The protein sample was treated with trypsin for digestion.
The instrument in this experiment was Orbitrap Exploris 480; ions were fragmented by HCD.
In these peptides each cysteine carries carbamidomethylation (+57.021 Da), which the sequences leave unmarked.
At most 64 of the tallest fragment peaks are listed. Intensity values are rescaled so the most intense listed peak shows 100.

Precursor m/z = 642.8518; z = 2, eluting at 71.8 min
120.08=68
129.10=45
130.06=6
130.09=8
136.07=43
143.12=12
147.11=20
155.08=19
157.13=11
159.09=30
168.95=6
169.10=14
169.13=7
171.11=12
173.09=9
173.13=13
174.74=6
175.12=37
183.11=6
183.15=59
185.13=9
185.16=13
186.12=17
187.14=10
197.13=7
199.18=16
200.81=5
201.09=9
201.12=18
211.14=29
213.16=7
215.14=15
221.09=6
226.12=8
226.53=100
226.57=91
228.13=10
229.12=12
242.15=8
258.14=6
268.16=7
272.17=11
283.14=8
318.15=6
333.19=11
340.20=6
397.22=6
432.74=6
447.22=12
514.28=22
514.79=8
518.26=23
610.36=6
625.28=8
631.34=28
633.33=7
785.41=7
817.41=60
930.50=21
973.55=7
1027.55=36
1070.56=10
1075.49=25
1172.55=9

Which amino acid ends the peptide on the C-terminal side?
K (lysine).

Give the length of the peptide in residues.
The peptide is 13 residues long.

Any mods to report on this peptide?
No modifications to list.

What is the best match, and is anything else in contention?
SGIPLWIAGGGEK
Conf.: secure, 99%
Close rivals: none

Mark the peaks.
129.10 y_1-H2O
130.09 y_1-NH3
147.11 y_1
159.09 immonium W
242.15 int(IAG)
258.14 b_3
268.16 int(GIP)
447.22 y_5
514.28 y_10²⁺
518.26 y_6
631.34 y_7
817.41 y_8
930.50 y_9
1027.55 y_10

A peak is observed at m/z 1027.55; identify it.
Ion y_10 is the peak at m/z 1027.55: the last 10 residues (PLWIAGGGEK), charge 1+.

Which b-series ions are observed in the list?
b3.